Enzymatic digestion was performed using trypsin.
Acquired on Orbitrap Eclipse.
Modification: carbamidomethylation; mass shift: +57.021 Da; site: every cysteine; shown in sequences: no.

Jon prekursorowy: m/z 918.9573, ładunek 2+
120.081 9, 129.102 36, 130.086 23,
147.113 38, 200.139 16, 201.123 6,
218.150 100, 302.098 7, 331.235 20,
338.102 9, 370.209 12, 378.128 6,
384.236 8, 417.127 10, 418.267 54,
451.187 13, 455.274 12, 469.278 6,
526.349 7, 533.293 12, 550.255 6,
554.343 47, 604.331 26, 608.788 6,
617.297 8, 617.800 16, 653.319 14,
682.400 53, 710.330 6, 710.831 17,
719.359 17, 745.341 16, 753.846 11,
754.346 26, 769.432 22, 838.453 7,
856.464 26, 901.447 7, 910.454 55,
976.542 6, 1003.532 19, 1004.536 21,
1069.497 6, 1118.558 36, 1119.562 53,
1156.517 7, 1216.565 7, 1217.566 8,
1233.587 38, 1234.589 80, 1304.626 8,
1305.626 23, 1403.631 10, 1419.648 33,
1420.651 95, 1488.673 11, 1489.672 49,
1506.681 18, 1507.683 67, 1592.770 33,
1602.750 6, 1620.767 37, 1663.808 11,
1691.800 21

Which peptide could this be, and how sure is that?
RLNAVQSSFDDADSIAK
P(correct): 99%

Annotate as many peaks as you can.
- y2, 218.15
- y4, 418.27
- b6, 682.40
- b5, 554.34
- y1, 147.11
- b11, 1233.59
- b10, 1118.56
- y1-H2O, 129.10
- b13, 1419.65
- b8, 856.46
- y6, 604.33
- y1-NH3, 130.09
- b7, 769.43
- b9 iso1, 1004.54
- y3, 331.24
- b9, 1003.53
- b14, 1506.68
- y7, 719.36
- y2-H2O, 200.14
- y5, 533.29
- b4, 455.27
- b14-H2O, 1488.67
- b14^2, 753.85
- int DDAD, 417.13
- imm(F), 120.08
- b11^2, 617.30
- b12, 1304.63
- b3, 384.24
- b11-NH3 iso1, 1217.57
- b11-NH3, 1216.57
- b8-H2O, 838.45
- a5, 526.35
- int DDA, 302.10
- y2-NH3, 201.12
- b15-NH3, 1602.75
- b13^2, 710.33
- int FDD, 378.13
- b11-NH3^2, 608.79

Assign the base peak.
The identity of the m/z 218.150 peak is y2: the last 2 residues (AK), charge 1+.

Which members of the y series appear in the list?
y1, y2, y3, y4, y5, y6 and y7.

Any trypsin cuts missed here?
1, namely after R1.

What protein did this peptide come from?
NAD(P)-binding domain-containing protein (KIW84_075688, A0A9D4ZZT6, Pisum sativum), residues 165 to 181.